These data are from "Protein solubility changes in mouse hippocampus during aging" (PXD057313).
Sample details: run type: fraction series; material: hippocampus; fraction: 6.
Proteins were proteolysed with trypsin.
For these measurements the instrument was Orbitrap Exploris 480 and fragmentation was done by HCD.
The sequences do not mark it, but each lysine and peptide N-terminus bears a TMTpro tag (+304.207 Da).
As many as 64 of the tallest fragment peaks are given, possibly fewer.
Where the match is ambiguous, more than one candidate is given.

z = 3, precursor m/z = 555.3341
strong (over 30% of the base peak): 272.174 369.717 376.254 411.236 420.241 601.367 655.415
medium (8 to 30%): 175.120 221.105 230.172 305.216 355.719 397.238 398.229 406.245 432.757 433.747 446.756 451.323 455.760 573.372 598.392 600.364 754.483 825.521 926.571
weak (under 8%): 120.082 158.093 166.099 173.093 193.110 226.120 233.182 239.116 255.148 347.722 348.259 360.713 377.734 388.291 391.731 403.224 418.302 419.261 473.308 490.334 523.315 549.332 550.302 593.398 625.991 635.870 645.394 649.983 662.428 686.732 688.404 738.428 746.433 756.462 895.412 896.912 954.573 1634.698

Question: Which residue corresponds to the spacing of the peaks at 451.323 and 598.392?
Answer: The gap is 147.069, which matches phenylalanine (F), residue mass 147.068.

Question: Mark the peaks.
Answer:
451.323,y(1) +K
598.392,y(2) +F
655.415,y(3) +G
754.483,y(4) +V
825.521,y(5) +A
926.571,y(6) +T
376.254,b(1) +A
473.308,b(2) +P
601.367,b(3) +Q
738.428,b(4) +H
369.717,b(4)++
420.241,b(5)++ +T
455.760,b(6)++ +A
523.315,y(7)-H2O++
635.870,y(9)-H2O++
360.713,b(4)-H2O++
411.236,b(5)-H2O++
446.756,b(6)-H2O++
348.259,a(1)
573.372,a(3)
549.332,parent-H2O+++
173.093,int TA
221.105,int HT-H2O
226.120,int PQ
239.116,int HT
120.082,immonium F
305.216,tag ion

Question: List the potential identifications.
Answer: APQHTAVGFK
Estimated confidence: firm